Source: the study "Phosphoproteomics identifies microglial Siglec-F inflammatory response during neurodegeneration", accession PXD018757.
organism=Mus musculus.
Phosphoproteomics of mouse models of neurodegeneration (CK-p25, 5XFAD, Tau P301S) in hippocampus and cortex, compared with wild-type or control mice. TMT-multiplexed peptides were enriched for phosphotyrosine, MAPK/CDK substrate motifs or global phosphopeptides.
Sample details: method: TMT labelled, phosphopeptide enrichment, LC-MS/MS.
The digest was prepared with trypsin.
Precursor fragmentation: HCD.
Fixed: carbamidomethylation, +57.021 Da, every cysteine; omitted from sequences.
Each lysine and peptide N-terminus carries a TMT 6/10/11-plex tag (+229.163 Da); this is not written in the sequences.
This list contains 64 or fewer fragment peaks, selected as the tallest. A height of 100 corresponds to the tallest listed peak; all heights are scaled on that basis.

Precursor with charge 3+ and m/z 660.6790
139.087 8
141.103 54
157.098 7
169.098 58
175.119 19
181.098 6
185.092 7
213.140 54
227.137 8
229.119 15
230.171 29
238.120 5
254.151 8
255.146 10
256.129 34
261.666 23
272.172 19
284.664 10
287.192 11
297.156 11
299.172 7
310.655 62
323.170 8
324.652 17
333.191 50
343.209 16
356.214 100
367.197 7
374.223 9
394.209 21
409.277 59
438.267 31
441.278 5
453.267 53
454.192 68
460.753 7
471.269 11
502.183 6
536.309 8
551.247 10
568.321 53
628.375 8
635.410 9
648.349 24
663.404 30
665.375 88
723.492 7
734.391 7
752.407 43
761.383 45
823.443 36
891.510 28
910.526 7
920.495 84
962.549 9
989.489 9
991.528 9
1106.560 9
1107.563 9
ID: GS[Phospho]PPLLDAPASPPQAPR (very high)
Modified residues: phosphorylation on S2
Monoisotopic mass: 1979.0080 Da
Protein match: Membrane-associated phosphatidylinositol transfer protein 3 (Pitpnm3, Q3UHE1)
Organism: Mus musculus
Precursor neutral mass: 1979.015 Da
Stretches of unproven order: P4-L5
Assignments:
ion	m/z
y_1 +R	175.119
y_2 +P	272.172
y_3 +A	343.209
y_4 +Q	471.269
y_5 +P	568.321
y_5^2	284.664
y_6 +P	665.375
y_6^2	333.191
y_7 +S	752.407
y_8 +A	823.443
y_9 +P	920.495
y_9^2	460.753
y_10 +A	991.528
y_11 +D	1106.560
b_1 +G	287.192
b_2 +S[Phospho]	454.192
b_3 +P	551.247
b_5 +PL	761.383
b_7 +LD	989.489
y_2-17	255.146
y_6-17	648.349
y_7-18	734.391
b_2-98	356.214
b_3-98	453.267
b_5-98	663.404
b_7-98	891.510
b_8-98	962.549
int(AP-28)	141.103
int(SP-28)	157.098
int(AP)	169.098
int(SP)	185.092
int(LD)	229.119
int(PAS-18)	238.120
int(PAS)	256.129
int(PQA)	297.156
int(PPQ)	323.170
int(PPQA)	394.209
int(PPLLD)	536.309
intact tag	230.171
y_11 M+1	1107.563